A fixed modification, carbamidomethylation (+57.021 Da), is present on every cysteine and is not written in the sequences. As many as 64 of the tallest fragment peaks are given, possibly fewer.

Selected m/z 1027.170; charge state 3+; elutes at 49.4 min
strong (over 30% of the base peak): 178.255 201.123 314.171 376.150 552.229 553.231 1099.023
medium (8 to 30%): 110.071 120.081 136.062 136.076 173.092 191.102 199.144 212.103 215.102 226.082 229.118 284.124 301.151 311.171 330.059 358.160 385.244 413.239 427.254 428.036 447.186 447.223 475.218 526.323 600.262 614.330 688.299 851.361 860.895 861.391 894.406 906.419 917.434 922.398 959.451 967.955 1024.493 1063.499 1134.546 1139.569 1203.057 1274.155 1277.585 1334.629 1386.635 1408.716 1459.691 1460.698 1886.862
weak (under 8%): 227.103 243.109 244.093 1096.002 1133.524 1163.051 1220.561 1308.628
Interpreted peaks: 614.33 [y(5)]; 1063.50 [y(9)]; 1134.55 [y(10) +A]; 1386.64 [y(12) +HD]; 1886.86 [y(17)]; 1099.02 [y(20)++ +PNV]; 1163.05 [y(22)++ +GA]; 1220.56 [y(23)++ +D]; 1277.59 [y(24)++ +N]; 215.10 [b(2) +VD]; 314.17 [b(3) +V]; 413.24 [b(4) +V]; 526.32 [b(5) +L]; 1408.72 [b(15)]; 906.42 [y(16)-H2O++]; 385.24 [a(4)]; 244.09 [internal DGA]; 311.17 [internal PNV]; 427.25 [internal DVVL]; 110.07 [immonium H]; 136.08 [immonium Y]
Shortlist: {"VDVVLNDGAPNVGASWVHDAYSQAHLTLM": "good"}
Modified residues: none
Molecular formula: C136H207N37O43S
Intensity explained: 33%
Bonds covered: 13 of 28
Source protein: pre-rRNA 2'-O-ribose RNA methyltransferase FTSJ3 (FTSJ3, Q8IY81)
Species: Homo sapiens
Neutral mass: 3078.488 Da
Peptide ends: one end was not made by the enzyme
Residues whose order the peaks leave open: V1-D2, G8-A9, P10-V12, G13-S15, W16-V17, H18-D19, Y21-A24, H25-M29

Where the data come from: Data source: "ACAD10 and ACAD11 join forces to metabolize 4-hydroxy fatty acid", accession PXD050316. Sample from Homo sapiens. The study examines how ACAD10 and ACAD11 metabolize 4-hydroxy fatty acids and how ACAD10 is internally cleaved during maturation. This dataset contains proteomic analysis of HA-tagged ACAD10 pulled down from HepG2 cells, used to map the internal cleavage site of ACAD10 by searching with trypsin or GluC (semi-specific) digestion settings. Recorded for this sample: material: cell lysate affinity pull-down; extract: anti-HA pull-down. Proteins were cut into peptides with trypsin. Mass spectrometer: Orbitrap Fusion Lumos. Fragmentation method: HCD.